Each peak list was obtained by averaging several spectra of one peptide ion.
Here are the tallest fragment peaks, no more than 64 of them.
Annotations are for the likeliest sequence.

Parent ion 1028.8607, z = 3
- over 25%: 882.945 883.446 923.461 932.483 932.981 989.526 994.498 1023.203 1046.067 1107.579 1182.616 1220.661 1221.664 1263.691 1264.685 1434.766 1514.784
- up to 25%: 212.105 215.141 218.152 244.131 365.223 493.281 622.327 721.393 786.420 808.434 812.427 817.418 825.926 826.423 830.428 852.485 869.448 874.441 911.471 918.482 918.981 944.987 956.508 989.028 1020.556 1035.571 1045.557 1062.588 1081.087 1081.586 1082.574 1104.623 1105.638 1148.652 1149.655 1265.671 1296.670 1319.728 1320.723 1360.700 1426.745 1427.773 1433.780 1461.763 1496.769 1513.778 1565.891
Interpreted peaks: y2 218.152 | y3 365.223 | y4 493.281 | y5 622.327 | y6 721.393 | y8 923.461 | y9 994.498 | y10 1107.579 | y11 1220.661 | y12 1319.728 | y13 1434.766 | y14²⁺ 786.420 | y16²⁺ 911.471 | b6 808.434 | b8 1035.571 | b9 1148.652 | b10 1263.691 | b11 1426.745 | b12 1513.778 | b13²⁺ 825.926 | b14²⁺ 883.446 | b15²⁺ 932.981 | b16²⁺ 989.526 | b17²⁺ 1046.067 | b18²⁺ 1081.586 | b20²⁺ 1182.616 | b22²⁺ 1296.670 | b23²⁺ 1360.700 | b12-NH3 1496.769 | b13-NH3²⁺ 817.418 | b14-H2O²⁺ 874.441 | precursor-NH3³⁺ 1023.203 | b13²⁺ iso1 826.423 | b9 iso1 1149.655 | y11 iso1 1221.664 | b10 iso1 1264.685 | b10 iso2 1265.671 | y12 iso1 1320.723 | b12 iso1 1514.784
Suggested sequence: IFDRYLNLLDYSHN[Deamidated]VLLASDVEQFAK
How sure: very high, 98%
Modifications: deamidation on N14; Formula: C142H214N34O43; Calculated mass: 3083.5604 Da; Matched intensity: 72%; Bond coverage: 17 of 25; From protein: Tail-specific protease (prc, P23865); Location: 70-95; Residues the ladder does not order: I1-L6, N7-L8, S19-D20, A25-K26

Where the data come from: The specimen is from Escherichia coli. Fragmentation: HCD.